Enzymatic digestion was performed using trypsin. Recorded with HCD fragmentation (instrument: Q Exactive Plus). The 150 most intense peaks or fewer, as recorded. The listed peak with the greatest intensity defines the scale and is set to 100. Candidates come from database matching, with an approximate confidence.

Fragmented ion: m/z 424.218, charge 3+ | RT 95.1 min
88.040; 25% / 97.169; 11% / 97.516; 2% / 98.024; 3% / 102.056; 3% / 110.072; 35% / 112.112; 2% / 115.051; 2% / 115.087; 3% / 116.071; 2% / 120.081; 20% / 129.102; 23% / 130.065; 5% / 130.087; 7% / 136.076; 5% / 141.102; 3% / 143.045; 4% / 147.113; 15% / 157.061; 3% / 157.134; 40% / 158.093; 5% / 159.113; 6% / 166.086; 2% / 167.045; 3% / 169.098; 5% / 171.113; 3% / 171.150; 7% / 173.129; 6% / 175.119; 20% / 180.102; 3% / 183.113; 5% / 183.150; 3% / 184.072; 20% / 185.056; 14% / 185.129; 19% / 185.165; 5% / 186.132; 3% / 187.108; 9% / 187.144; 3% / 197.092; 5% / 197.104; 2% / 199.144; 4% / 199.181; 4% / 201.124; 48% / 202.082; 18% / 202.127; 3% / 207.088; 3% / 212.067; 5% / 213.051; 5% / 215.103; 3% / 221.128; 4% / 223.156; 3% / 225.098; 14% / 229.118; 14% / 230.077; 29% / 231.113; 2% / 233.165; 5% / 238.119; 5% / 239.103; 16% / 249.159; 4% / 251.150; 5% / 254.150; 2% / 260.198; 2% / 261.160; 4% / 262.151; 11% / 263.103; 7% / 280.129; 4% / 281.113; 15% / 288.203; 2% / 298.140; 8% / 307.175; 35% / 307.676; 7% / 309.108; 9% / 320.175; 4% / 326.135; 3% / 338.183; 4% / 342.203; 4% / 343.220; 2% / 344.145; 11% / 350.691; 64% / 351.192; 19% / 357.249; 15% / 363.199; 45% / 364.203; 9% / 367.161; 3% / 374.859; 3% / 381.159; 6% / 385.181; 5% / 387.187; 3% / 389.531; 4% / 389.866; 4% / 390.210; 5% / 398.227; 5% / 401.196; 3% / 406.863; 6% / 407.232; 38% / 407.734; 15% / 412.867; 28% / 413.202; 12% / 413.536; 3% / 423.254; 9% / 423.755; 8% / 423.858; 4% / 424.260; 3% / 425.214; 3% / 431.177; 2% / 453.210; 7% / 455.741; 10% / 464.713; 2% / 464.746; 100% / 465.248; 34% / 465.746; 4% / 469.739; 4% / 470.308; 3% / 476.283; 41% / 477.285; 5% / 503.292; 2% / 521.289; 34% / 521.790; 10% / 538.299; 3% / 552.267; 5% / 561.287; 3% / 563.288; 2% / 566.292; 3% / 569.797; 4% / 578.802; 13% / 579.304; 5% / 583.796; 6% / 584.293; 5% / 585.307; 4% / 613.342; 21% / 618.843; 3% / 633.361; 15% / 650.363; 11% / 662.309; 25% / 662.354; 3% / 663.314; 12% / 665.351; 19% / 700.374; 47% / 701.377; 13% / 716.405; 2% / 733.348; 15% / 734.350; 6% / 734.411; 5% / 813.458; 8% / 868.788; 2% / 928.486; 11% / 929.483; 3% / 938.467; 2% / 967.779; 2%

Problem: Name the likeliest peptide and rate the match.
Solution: NDLDISHITSR
Reliability: 0.99

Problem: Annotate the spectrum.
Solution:
mz,ion
88.040,imm D
110.072,imm H
158.093,y1-17
173.129,int. IS-28
175.119,y1
183.113,int. IS-18
197.104,int. SH-28
201.124,int. IS
202.082,a2
202.127,int. IS 13C
207.088,int. SH-18
212.067,b2-18
213.051,b2-17
223.156,int. HI-28
225.098,int. SH
229.118,int. DL
230.077,b2
251.150,int. HI
262.151,y2
307.175,y5^2
307.676,y5^2 13C
326.135,b3-17
338.183,int. ISH
342.203,int. LDI
344.145,int. DLD
350.691,y6^2
351.192,y6^2 13C
363.199,y3
364.203,y3 13C
398.227,y7-18^2
407.232,y7^2
407.734,y7^2 13C
453.210,int. DISH
455.741,y8-18^2
464.746,y8^2
465.248,y8^2 13C
465.746,y8^2 13C2
476.283,y4
477.285,y4 13C
521.289,y9^2
521.790,y9^2 13C
569.797,y10-18^2
578.802,y10^2
579.304,y10^2 13C
613.342,y5
700.374,y6
701.377,y6 13C
813.458,y7
928.486,y8
929.483,y8 13C

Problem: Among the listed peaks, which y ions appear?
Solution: y1, y2, y3, y4, y5, y6, y7, y8, y9 and y10.

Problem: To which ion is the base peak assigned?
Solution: The peak at m/z 464.746 belongs to y8^2, i.e. the last 8 residues (DISHITSR), charge 2+.